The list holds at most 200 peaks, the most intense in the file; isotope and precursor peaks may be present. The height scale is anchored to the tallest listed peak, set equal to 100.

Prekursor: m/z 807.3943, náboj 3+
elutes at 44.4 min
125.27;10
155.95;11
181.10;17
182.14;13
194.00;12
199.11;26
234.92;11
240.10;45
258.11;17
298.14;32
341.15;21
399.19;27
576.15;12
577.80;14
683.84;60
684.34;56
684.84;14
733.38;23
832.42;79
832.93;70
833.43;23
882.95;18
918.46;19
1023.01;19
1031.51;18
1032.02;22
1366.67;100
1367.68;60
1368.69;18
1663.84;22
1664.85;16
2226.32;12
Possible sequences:
1. EQTPEATPTVPDTNGSRPSPNPK (prob. 0.90)
Mods: none
Monoisotopic mass: 2419.1615 Da
Error: -0.2 ppm
Bonds covered: 8 of 22
From protein: Arginine-glutamic acid dipeptide repeats protein (LOC113502148, A0A7E5WF69)
Taxon: Trichoplusia ni
Measured neutral mass: 2419.161 Da
Residues whose order the peaks leave open: E1-Q2, P4-E5, P8-T9, P11-D12, T13-K23
Fragment matches: y(13) 1366.67 | y(16)++ 832.42 | y(16)++ iso1 832.93 | y(13) iso1 1367.68 | y(13)++ 683.84 | y(13)++ iso1 684.34 | b(2)-H2O 240.10 | internal PEA 298.14 | internal TPEA 399.19 | internal TP 199.11 | y(16)++ iso2 833.43 | y(14)++ 733.38 | y(20)++ iso1 1032.02 | y(16) 1663.84 | b(3)-H2O 341.15 | y(18)++ 918.46 | y(20)++ 1031.51 | y(17)++ 882.95 | b(2) 258.11 | internal TP-H2O 181.10 | y(16) iso1 1664.85 | y(13)++ iso2 684.84 | y(11)++ 577.80

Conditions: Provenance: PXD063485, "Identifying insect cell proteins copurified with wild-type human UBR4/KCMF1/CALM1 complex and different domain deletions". Organism(s): Trichoplusia ni. Sample details: strain: High Five cells; material: purified recombinant human UBR4/KCMF1/CALM1 complex with copurified insect proteins; extract: HisTrap affinity and size-exclusion purification. The digesting enzyme was trypsin. For these measurements the instrument was Orbitrap Exploris 480 and fragmentation was done by HCD.